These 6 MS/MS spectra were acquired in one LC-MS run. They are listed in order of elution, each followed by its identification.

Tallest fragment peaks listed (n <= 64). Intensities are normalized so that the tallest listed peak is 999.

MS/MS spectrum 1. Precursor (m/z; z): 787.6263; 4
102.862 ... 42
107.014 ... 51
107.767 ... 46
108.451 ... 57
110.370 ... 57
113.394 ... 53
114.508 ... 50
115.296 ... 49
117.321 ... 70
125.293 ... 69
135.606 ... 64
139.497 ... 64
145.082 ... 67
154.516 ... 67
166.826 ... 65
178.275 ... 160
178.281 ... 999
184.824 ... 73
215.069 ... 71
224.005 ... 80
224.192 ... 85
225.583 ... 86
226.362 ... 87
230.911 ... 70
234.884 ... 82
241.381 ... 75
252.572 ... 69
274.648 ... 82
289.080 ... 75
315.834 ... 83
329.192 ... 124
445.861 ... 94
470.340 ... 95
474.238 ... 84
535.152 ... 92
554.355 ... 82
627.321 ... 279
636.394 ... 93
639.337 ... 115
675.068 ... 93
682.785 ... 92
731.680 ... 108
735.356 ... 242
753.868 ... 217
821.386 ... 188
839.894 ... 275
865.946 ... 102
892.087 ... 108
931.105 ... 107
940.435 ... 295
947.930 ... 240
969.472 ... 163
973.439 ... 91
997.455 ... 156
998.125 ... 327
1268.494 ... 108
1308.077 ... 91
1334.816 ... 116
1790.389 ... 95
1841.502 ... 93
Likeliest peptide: [+229.1629]-EDSK[+229.1629]ETENDGDTDGARPQASQEPGR
Match probability: 0.90
Theoretical neutral mass: 3146.4754 Da
Ion assignments: y3 at 329.19; y9 at 969.47; y12^2 at 627.32; y14^2 at 735.36; y16^2 at 821.39; y23^3 at 892.09; b2 at 474.24; b7^2 at 639.34; b9^2 at 753.87; b11^2 at 839.89; b13^2 at 947.93; b22^3 at 940.44

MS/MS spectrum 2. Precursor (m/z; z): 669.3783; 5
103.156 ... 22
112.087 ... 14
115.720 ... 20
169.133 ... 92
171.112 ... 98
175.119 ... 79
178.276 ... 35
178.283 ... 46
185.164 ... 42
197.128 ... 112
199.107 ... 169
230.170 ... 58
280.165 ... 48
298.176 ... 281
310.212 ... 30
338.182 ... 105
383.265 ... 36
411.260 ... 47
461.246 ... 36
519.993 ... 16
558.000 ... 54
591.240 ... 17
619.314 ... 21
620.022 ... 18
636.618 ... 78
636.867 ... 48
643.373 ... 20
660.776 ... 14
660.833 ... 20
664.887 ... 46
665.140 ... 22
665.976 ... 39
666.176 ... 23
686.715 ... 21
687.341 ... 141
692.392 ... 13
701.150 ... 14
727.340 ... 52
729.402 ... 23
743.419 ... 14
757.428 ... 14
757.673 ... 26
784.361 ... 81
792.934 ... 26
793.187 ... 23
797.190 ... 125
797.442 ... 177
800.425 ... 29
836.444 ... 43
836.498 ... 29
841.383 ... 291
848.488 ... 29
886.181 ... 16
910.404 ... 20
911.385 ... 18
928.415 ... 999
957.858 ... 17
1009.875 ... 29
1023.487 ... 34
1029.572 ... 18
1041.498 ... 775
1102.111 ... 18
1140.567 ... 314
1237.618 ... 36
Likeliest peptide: [+229.1629]-SPEK[+229.1629]K[+229.1629]AVEDEGAEQK[+229.1629]IPEATNR
Match probability: 0.90
Theoretical neutral mass: 3341.8602 Da
Ion assignments: y1 at 175.12; y4 at 461.25; y6 at 687.34; y7 at 800.43; y9^2 at 643.37; y11^2 at 743.42; y13^2 at 836.44; b9^2 at 836.50; b9^3 at 558.00; b11^3 at 620.02; b13^2 at 1029.57; b13^3 at 686.72; b14^3 at 729.40; b15^3 at 848.49; b16^3 at 886.18; parent-NH3^5 at 665.98; immonium R-NH3 at 112.09; cleaved tag at 230.17; parent-NH3^5 iso1 at 666.18

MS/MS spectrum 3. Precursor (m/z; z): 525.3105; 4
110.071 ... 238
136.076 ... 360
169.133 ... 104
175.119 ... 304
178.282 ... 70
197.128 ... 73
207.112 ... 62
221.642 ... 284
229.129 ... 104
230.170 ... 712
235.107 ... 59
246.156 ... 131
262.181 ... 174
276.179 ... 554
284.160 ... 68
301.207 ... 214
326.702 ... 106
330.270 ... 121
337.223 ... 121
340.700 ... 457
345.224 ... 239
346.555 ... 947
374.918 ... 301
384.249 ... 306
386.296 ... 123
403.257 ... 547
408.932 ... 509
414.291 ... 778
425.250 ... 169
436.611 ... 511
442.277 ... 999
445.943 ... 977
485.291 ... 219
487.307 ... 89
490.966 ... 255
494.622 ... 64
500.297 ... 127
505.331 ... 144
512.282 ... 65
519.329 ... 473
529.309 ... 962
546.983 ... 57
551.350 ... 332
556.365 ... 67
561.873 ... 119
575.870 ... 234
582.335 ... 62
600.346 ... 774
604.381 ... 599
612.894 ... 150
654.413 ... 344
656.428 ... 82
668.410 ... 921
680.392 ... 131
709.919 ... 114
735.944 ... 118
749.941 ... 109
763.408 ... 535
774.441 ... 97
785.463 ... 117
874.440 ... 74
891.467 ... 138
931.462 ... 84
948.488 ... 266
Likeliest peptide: [+229.1629]-AIHEK[+229.1629]LGQYASPVAR
Match probability: 0.99
Theoretical neutral mass: 2097.2101 Da
Ion assignments: y1 at 175.12; y2 at 246.16; y3 at 345.22; y4 at 442.28; y4^2 at 221.64; y5 at 529.31; y6 at 600.35; y7 at 763.41; y8 at 891.47; y9 at 948.49; y11^2 at 709.92; y12^2 at 774.44; b1 at 301.21; b2 at 414.29; b3 at 551.35; b3^2 at 276.18; b4 at 680.39; b4^2 at 340.70; b5^2 at 519.33; b5^3 at 346.56; b6^2 at 575.87; b6^3 at 384.25; b7^2 at 604.38; b7^3 at 403.26; b8^2 at 668.41; b8^3 at 445.94; b9^2 at 749.94; b9^3 at 500.30; b10^2 at 785.46; y2-NH3 at 229.13; y4-NH3 at 425.25; y5-NH3 at 512.28; y6-H2O at 582.34; y8-NH3 at 874.44; y9-NH3 at 931.46; a2 at 386.30; int. PV-CO at 169.13; int. PV at 197.13; int. YA-CO at 207.11; int. YA at 235.11; int. SPV at 284.16; int. EK[+229.1629] at 487.31; int. K[+229.1629]LGQ at 656.43; immonium H at 110.07; immonium Y at 136.08; cleaved tag at 230.17

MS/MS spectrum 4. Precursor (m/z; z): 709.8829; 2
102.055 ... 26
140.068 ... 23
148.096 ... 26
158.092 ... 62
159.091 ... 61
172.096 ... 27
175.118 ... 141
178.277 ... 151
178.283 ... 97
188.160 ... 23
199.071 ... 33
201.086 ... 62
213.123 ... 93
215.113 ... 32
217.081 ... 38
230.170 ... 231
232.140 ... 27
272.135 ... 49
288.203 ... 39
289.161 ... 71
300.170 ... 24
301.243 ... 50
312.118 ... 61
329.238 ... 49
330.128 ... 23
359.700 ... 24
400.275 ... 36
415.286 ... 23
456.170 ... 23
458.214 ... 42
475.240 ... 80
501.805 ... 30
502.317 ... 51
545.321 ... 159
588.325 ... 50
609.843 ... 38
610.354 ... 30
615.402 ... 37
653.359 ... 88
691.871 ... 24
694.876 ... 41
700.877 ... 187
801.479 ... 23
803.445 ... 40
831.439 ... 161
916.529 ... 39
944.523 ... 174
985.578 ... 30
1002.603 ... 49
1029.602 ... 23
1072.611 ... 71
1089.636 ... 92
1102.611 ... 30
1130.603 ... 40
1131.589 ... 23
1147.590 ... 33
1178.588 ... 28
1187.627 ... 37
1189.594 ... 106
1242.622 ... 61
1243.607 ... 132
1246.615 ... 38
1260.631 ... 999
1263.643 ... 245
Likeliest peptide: [+42.0106]-ASESGK[+229.1629]LWGGR
Match probability: 0.99
Theoretical neutral mass: 1417.7517 Da
Ion assignments: y1 at 175.12; y2 at 232.14; y3 at 289.16; y4 at 475.24; y5 at 588.33; y7 at 1002.60; y7^2 at 501.81; y8 at 1089.64; y8^2 at 545.32; y9^2 at 609.84; y10^2 at 653.36; b2 at 201.09; b3 at 330.13; b6 at 831.44; b7 at 944.52; b8 at 1130.60; b9 at 1187.63; y1-NH3 at 158.09; y2-NH3 at 215.11; y3-NH3 at 272.14; y4-NH3 at 458.21; y7-NH3 at 985.58; y8-NH3 at 1072.61; b3-H2O at 312.12; b5-H2O at 456.17; a6 at 803.45; a7 at 916.53; a8 at 1102.61; parent-H2O^2 at 700.88; int. SGK[+229.1629] at 502.32; int. SGK[+229.1629]L at 615.40; immonium E at 102.06; immonium W at 159.09; cleaved tag at 230.17

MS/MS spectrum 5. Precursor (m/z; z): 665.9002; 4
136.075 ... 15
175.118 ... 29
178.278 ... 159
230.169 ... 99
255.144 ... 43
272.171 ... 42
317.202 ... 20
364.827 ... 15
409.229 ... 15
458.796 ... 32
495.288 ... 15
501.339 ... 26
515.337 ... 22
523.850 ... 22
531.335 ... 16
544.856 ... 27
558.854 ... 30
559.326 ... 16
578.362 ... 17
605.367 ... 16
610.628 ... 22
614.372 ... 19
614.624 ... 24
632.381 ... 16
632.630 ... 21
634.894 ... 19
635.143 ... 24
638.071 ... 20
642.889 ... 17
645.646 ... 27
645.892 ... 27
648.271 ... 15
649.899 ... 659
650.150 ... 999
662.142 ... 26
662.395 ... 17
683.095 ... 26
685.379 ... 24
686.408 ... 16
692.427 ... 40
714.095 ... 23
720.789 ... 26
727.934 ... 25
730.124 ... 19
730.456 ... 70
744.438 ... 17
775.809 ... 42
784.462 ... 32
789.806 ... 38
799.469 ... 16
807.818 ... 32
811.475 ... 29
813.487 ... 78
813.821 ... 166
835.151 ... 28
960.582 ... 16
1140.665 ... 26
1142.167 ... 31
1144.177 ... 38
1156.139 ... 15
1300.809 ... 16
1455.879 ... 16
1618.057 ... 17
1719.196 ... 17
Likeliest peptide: [+229.1629]-SIEK[+229.1629]ISM[+15.9949]LEK[+229.1629]IYIHPR
Match probability: 0.90
Theoretical neutral mass: 2659.5704 Da
Ion assignments: y1 at 175.12; y2 at 272.17; y3 at 409.23; y5 at 685.38; y7^2 at 578.36; y8^2 at 642.89; y14^3 at 744.44; b1 at 317.20; b3 at 559.33; b4^2 at 458.80; b5^2 at 515.34; b6^2 at 558.85; b7^2 at 632.38; y2-NH3 at 255.14; a3 at 531.34; parent-CH4SO^4 at 649.90; immonium Y at 136.08; cleaved tag at 230.17; parent-CH4SO^4 iso1 at 650.15

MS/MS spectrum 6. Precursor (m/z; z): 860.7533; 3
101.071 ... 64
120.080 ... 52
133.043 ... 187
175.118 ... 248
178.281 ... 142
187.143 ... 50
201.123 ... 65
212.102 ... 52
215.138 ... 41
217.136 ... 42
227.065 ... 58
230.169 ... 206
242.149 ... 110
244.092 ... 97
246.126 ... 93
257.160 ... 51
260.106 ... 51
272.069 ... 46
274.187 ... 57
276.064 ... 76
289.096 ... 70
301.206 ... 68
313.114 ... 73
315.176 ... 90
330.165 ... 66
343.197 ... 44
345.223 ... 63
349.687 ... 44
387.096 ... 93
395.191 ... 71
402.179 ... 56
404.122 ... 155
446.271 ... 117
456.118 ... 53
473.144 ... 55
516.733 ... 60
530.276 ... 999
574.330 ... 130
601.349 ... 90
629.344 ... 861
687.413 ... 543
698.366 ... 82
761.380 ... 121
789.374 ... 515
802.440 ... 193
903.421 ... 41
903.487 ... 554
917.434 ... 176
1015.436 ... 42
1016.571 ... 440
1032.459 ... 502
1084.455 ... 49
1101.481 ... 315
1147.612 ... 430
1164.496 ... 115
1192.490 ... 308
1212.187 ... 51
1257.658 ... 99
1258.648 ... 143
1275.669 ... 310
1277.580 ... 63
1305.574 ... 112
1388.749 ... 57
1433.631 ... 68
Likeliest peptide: [+229.1629]-AGGDVC[+57.0215]QDC[+57.0215]IQMITDIQTAVR
Match probability: 0.99
Theoretical neutral mass: 2579.2345 Da
Ion assignments: y1 at 175.12; y2 at 274.19; y3 at 345.22; y4 at 446.27; y5 at 574.33; y6 at 687.41; y7 at 802.44; y8 at 903.49; y9 at 1016.57; y10 at 1147.61; y11 at 1275.67; y12 at 1388.75; b1 at 301.21; b4 at 530.28; b5 at 629.34; b6 at 789.37; b7 at 917.43; b8 at 1032.46; b9 at 1192.49; b10 at 1305.57; b11 at 1433.63; y2-NH3 at 257.16; y11-H2O at 1257.66; y11-NH3 at 1258.65; b8-NH3 at 1015.44; a5 at 601.35; a6 at 761.38; a9 at 1164.50; a10 at 1277.58; int. IT-CO at 187.14; int. IT at 215.14; int. IQ at 242.15; int. QD at 244.09; int. VC[+57.0215] at 260.11; int. DC[+57.0215] at 276.06; int. C[+57.0215]Q at 289.10; int. ITD at 330.17; int. IQT at 343.20; int. C[+57.0215]IQ at 402.18; int. C[+57.0215]QD at 404.12; immonium Q at 101.07; immonium C(cam) at 133.04; cleaved tag at 230.17

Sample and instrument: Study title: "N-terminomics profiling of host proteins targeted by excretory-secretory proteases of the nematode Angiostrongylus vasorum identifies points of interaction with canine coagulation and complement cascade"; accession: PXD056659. Species in the dataset: Canis lupus familiaris and Angiostrongylus vasorum. The study asks which canine blood proteins are cleaved by excretory/secretory proteins (ESP, containing proteases) of the nematode Angiostrongylus vasorum. Plasma and serum from 5 healthy dogs were incubated with ESP or PBS. N-terminal peptides were enriched by TAILS with TMT10plex labelling, so each run holds all 10 samples of one material, injected in technical triplicate. The sample was digested using trypsin. Run on Orbitrap Fusion Lumos, fragmented with HCD.